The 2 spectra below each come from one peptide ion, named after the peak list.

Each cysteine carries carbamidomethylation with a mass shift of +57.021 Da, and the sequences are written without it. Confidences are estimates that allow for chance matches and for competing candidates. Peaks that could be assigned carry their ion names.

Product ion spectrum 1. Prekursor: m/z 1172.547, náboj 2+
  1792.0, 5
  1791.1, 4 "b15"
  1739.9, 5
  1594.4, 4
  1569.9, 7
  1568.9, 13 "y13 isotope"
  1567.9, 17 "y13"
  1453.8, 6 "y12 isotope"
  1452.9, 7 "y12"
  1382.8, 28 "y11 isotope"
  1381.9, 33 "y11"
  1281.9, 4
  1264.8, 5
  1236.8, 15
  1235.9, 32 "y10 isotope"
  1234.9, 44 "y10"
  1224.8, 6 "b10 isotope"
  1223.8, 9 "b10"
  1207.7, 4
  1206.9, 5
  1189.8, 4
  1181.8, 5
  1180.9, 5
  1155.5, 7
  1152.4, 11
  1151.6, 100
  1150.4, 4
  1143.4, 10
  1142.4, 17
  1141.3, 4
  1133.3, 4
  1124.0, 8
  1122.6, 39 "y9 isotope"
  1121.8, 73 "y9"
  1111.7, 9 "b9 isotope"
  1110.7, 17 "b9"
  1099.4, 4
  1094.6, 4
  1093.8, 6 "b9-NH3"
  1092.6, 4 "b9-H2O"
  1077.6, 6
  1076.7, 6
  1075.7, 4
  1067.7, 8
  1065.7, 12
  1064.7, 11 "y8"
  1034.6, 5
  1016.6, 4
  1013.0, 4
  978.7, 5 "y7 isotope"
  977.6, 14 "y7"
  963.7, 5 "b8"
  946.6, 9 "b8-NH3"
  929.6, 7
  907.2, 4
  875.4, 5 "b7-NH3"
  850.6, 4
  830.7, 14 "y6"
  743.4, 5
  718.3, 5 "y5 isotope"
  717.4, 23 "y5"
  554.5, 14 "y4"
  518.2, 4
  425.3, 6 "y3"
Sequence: NYQEAK[Carbamyl]DAFLGSFLYEYSR 0.90
Formula: C107H150N26O34
Monoisotopic mass: 2343.0808 Da
Explained intensity: 59%
Stretches of unproven order: N1-K6, Y17-R19

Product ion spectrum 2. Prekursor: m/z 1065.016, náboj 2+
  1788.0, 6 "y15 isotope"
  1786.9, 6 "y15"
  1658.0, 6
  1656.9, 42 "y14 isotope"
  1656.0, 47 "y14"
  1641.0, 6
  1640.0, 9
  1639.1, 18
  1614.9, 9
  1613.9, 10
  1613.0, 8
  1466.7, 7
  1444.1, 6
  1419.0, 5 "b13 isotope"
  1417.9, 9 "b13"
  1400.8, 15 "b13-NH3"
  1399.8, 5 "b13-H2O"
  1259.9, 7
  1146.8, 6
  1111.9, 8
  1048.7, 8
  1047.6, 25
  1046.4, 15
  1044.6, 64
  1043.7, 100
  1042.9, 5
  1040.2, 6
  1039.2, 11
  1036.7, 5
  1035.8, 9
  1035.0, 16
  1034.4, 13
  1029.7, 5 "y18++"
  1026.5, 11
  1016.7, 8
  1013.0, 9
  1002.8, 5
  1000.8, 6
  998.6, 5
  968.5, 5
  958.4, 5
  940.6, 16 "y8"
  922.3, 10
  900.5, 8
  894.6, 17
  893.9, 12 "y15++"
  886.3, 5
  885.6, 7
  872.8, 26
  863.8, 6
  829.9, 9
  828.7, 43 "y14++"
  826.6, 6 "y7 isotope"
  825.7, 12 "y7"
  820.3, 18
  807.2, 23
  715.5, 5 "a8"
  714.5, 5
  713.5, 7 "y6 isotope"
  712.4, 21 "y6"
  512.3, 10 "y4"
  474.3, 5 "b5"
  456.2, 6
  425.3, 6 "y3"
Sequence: ATAVMPDGQFK[Carbamyl]DISLSDYK 0.85
Formula: C93H145N23O32S
Monoisotopic mass: 2128.0147 Da
Explained intensity: 33%
Stretches of unproven order: T2-V4, P6-K11, S14-L15, D17-K19

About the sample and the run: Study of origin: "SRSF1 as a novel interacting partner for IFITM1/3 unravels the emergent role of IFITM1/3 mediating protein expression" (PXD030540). The sample was taken from Homo sapiens. The study looks for protein interaction partners of IFITM1 in SiHa cervical cancer cells, to explain how IFITM1/3 support interferon gamma induced synthesis of proteins such as HLA-B. SBP-tagged IFITM1 or empty SBP vector was expressed in SILAC light or heavy labelled cells, and streptavidin pull-downs at 24 h and 48 h after transfection were mixed and analysed by LC-MS/MS. The sample: strain: SiHa; material: cell lysate streptavidin pull-down eluate; time: 48 h after transfection; extract: streptavidin affinity purification; silac mix: SBP-IFITM1 pull-down vs SBP-empty vector pull-down. Digestion protease: trypsin. Precursors were fragmented using CID; instrument: LTQ Orbitrap Elite. The fragment scans are low resolution (about ±0.5 m/z).